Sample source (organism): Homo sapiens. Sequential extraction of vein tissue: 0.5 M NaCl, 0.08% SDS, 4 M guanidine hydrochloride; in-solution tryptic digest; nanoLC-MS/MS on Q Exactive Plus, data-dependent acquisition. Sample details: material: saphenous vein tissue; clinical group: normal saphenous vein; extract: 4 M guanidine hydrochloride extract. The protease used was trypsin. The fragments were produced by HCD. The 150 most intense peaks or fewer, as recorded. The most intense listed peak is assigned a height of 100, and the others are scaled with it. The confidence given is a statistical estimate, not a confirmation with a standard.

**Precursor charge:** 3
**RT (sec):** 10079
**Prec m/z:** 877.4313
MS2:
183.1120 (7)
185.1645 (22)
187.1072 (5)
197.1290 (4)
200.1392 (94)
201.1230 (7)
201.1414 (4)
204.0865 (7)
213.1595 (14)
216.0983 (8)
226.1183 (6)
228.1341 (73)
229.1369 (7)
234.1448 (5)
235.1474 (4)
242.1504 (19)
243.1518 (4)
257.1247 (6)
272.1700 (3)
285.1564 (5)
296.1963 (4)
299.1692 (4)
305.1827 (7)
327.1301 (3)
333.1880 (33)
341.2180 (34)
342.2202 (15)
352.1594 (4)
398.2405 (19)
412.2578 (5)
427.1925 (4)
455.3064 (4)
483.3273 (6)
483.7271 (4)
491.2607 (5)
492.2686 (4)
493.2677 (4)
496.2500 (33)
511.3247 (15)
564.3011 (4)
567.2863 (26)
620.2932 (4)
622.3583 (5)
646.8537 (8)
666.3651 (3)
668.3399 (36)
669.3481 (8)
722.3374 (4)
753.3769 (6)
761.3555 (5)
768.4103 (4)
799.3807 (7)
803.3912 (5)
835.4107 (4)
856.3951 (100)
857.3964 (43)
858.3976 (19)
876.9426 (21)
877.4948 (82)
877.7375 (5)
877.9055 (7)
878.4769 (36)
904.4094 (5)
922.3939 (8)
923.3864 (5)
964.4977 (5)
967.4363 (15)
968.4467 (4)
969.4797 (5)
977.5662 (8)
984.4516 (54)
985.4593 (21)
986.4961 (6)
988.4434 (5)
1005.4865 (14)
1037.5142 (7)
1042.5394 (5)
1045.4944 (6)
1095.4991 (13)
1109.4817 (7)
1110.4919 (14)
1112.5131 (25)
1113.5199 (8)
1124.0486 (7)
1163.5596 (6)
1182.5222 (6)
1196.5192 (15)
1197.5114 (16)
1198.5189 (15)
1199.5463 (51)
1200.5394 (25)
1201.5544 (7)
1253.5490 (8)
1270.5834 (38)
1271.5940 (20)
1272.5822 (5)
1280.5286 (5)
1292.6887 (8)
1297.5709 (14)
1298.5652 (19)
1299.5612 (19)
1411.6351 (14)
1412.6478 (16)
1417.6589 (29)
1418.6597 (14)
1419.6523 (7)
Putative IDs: {"NIIGLQMGTNK(+43.01)FASQQGMTAYGTR": "99%"}
PTMs: carbamylation on K11
Chemical formula: C111H180N34O36S2
Theoretical neutral mass: 2629.2741 Da
Bond coverage: 16 of 23
Protein: Calponin-1 (CNN1, P51911)
Species: Homo sapiens
Observed mass: 2629.272 Da
Residues whose order the peaks leave open: N1-I2, Q6-N10, G22-R24
Peaks accounted for:
856.3951	y8+
200.1392	a2+
228.1341	b2+
984.4516	y9+
1199.5463	y11+
857.3964	y8+ M+1
1270.5834	y12+
668.3399	y6+
341.2180	b3+
333.1880	y3+
496.2500	y4+
1417.6589	y13+
567.2863	y5+
1112.5131	y10+
1200.5394	y11+ M+1
985.4593	y9+ M+1
1271.5940	y12+ M+1
242.1504	internal LQ
398.2405	b4+
858.3976	y8+ M+2
967.4363	y9-NH3+
342.2202	b3+ M+1
511.3247	b5+
1418.6597	y13+ M+1
1095.4991	y10-NH3+
1113.5199	y10+ M+1
216.0983	internal TN
1253.5490	y12-NH3+
669.3481	y6+ M+1
1419.6523	y13+ M+2
799.3807	y7+
229.1369	b2+ M+1
257.1247	internal QQ
1182.5222	y11-NH3+
483.3273	a5+
412.2578	internal IGLQ
1042.5394	b10+
622.3583	b6-NH3+
201.1414	a2+ M+1
968.4467	y9-NH3+ M+1
299.1692	internal GLQ
243.1518	internal LQ M+1
483.7271	y9-H2O++